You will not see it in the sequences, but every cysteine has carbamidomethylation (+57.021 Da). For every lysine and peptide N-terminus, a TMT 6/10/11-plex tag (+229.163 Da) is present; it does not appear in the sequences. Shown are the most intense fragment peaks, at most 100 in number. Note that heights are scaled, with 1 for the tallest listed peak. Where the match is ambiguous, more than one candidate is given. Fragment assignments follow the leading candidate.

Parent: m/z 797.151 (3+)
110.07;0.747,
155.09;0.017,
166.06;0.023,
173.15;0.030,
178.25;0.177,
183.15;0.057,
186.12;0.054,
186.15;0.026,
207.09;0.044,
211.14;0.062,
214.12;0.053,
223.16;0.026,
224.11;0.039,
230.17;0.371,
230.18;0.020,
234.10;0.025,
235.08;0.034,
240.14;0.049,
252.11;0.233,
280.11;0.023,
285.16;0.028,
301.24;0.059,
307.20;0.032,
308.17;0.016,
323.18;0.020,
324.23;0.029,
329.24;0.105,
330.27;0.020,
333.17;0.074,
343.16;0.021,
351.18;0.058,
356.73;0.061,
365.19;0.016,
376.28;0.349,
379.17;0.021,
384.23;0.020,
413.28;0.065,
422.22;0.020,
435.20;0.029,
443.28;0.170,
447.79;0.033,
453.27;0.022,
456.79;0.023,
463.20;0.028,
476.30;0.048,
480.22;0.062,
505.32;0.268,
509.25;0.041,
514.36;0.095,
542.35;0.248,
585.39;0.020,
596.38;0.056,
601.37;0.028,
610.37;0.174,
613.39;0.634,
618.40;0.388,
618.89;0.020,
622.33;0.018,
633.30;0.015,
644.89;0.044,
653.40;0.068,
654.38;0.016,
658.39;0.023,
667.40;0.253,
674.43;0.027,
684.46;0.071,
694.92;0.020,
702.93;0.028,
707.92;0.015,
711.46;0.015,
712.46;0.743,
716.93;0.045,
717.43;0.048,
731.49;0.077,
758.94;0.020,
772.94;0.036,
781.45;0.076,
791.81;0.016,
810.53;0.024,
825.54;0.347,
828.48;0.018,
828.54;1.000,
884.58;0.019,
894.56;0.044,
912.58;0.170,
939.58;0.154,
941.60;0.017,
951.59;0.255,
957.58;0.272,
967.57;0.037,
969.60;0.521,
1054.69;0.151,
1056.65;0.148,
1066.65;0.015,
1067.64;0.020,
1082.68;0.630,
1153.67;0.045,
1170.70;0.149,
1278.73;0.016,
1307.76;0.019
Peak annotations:
mz,ion
376.28,y1
505.32,y2
618.40,y3
731.49,y4
828.54,y5
957.58,y6
1056.65,y7
1170.70,y8
1307.76,y9
654.38,y9^2
329.24,b1
443.28,b2
542.35,b3
613.39,b4
712.46,b5
825.54,b6
912.58,b7
969.60,b8
1082.68,b9
610.37,b10^2
667.40,b11^2
716.93,b12^2
781.45,b13^2
810.53,y5-H2O
939.58,y6-H2O
1153.67,y8-NH3
894.56,b7-H2O
951.59,b8-H2O
658.39,b11-H2O^2
707.92,b12-H2O^2
772.94,b13-NH3^2
301.24,a1
514.36,a3
585.39,a4
684.46,a5
884.58,a7
941.60,a8
1054.69,a9
183.15,internal PI-CO
186.12,internal NV-CO
211.14,internal PI
214.12,internal NV
224.11,internal HN-CO
252.11,internal HN
285.16,internal NVA
308.17,internal GLH
324.23,internal PIL
343.16,internal NVE
351.18,internal HNV
365.19,internal LHN
384.23,internal NVAV
422.22,internal GLHN
453.27,internal EPIL
480.22,internal HNVE
110.07,imm(H)
230.17,tag ion
717.43,b12^2 isotope
Call: VNVAVISGLHNVEPILEK
Est. probability: 99%
Lower-ranked matches: none
Formula: C103[13C]8H187N25[15N]2O30 | Monoisotopic mass: 2388.4146 Da | Intensity explained: 87% | Bonds covered: 17 of 17 | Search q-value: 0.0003 | Measured neutral mass: 2388.431 Da

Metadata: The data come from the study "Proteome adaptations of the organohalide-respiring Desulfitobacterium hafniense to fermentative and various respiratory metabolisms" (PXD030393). The material is from Desulfitobacterium hafniense DCB-2. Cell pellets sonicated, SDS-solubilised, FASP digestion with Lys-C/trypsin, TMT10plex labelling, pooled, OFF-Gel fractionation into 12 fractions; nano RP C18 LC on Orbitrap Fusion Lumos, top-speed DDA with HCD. Recorded for this sample: strain: DCB-2; material: cells; extract: OFF-Gel peptide fraction; fraction: 05. Enzyme: trypsin. Fragmentation by HCD; spectra measured on Orbitrap Fusion Lumos.